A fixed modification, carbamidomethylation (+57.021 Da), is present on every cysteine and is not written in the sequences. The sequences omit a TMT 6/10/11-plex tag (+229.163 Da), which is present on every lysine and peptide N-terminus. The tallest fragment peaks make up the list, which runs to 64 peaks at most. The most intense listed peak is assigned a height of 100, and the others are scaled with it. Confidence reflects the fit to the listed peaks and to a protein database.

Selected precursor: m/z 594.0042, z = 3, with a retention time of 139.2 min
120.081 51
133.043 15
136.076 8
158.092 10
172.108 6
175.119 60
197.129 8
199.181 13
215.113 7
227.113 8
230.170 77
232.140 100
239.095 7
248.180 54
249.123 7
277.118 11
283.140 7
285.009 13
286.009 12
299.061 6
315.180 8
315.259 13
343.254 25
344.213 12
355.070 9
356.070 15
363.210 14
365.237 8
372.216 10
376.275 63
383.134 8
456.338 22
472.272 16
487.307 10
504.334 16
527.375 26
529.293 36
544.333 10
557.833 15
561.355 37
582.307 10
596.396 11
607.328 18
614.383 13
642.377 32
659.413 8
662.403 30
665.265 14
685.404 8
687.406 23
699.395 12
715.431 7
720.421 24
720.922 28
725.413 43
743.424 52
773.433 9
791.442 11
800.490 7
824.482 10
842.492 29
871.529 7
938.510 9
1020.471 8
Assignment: NQGLTVFETGQK 99%
PTMs: only the fixed ones; Precursor error: -1.4 ppm; Matched intensity: 45%; Bond coverage: 11 of 11; From protein: Pre-mRNA-processing factor 17 (CDC40, O60508); Location: 162-173; Observed mass: 1778.991 Da; Order not shown by the fragments: none
Assigned peaks: immonium F at 120.081; intact tag at 230.170; b1 at 344.213; y1 at 376.275; b2 at 472.272; y2-NH3 at 487.307; y2 at 504.334; b3 at 529.293; y3-NH3 at 544.333; y3 at 561.355; a4 at 614.383; b4 at 642.377; y4 at 662.403; a5 at 715.431; b5-H2O at 725.413; b5 at 743.424; y5-H2O at 773.433; y5 at 791.442; b6-H2O at 824.482; b6 at 842.492; y6 at 938.510

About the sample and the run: The sample originates from Homo sapiens. Experimental condition: material: lung tissue; clinical group: never-smoker lung adenocarcinoma without EGFR or ALK alteration; extract: tryptic peptides, high-pH reversed-phase fraction, global proteome; fraction: 23. Protease used: trypsin. Setup: Q Exactive, HCD.